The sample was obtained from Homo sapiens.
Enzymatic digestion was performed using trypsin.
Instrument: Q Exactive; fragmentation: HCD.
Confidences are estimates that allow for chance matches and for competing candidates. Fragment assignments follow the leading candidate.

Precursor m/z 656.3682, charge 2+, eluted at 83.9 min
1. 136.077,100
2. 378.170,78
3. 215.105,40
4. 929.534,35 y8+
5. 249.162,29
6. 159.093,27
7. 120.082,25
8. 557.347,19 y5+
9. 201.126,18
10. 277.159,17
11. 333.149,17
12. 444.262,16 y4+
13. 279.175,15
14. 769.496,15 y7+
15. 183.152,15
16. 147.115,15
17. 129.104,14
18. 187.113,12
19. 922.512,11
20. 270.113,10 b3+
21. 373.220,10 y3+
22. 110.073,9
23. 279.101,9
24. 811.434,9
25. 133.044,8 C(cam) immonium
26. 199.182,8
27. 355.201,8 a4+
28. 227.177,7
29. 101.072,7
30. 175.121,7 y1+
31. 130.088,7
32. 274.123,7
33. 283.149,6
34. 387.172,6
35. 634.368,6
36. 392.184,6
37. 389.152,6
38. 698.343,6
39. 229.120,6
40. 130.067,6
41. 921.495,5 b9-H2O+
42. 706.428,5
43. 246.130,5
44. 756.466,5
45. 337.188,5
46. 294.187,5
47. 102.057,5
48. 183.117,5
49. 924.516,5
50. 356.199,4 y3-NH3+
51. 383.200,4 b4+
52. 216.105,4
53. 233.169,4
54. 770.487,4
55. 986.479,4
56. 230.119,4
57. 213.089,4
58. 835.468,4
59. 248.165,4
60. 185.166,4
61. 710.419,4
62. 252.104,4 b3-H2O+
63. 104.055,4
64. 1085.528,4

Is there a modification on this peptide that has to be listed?
Yes, report carbamidomethylation on C5.

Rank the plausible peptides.
DGPIC[+57.0215]LVLAPTR (prob. 0.99)

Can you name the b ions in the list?
b3 and b4.